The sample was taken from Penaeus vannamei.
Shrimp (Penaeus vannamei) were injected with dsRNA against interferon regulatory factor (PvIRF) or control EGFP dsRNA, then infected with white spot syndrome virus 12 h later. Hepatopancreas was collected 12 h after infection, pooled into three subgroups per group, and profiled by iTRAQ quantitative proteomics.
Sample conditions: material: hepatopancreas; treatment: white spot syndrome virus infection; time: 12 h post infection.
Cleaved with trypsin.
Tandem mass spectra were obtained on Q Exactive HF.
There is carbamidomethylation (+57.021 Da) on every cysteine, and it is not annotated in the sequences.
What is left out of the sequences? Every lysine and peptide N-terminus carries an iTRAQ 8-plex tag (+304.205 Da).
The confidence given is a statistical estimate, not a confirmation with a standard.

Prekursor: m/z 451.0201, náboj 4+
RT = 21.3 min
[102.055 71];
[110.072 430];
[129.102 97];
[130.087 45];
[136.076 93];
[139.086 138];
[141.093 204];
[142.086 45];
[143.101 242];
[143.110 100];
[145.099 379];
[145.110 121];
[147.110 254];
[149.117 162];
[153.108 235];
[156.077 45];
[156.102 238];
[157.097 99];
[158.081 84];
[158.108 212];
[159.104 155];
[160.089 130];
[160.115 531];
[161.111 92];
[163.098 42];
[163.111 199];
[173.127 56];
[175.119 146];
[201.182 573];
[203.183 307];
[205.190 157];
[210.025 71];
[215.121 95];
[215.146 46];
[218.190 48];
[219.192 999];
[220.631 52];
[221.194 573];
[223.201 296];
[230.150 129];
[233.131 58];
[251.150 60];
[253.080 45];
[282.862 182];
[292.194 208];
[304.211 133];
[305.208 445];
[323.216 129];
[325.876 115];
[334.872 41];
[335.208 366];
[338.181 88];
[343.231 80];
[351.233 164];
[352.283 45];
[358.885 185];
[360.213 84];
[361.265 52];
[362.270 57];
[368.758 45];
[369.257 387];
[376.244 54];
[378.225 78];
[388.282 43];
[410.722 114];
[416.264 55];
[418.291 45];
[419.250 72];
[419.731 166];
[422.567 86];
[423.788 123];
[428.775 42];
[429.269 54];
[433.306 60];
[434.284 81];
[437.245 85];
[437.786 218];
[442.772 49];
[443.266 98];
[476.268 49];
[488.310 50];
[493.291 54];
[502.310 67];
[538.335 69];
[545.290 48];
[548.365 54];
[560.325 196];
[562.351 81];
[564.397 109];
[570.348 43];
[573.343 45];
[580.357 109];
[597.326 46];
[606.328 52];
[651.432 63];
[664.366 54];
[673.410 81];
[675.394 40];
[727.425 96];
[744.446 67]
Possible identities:
1. KHEAFEK (confidence 0.85)
Mods: only the fixed ones
Molecular formula: C61[13C]21H133N20[15N]3O21
Share of listed intensity explained: 17%
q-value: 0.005
Protein: Spectrin beta chain (C7M84_024728, A0A423U089)
Location: 2057-2063
Order not shown by the fragments: E6-K7
Fragment annotation: 102.055 E immonium, 110.072 H immonium, 292.194 b2^3, 335.208 b3^3, 358.885 b4^3, 369.257 b1^2, 429.269 b2-17^2, 433.306 y1-18, 437.786 b2^2, 502.310 b3^2, 562.351 y2-18, 580.357 y2, 727.425 y3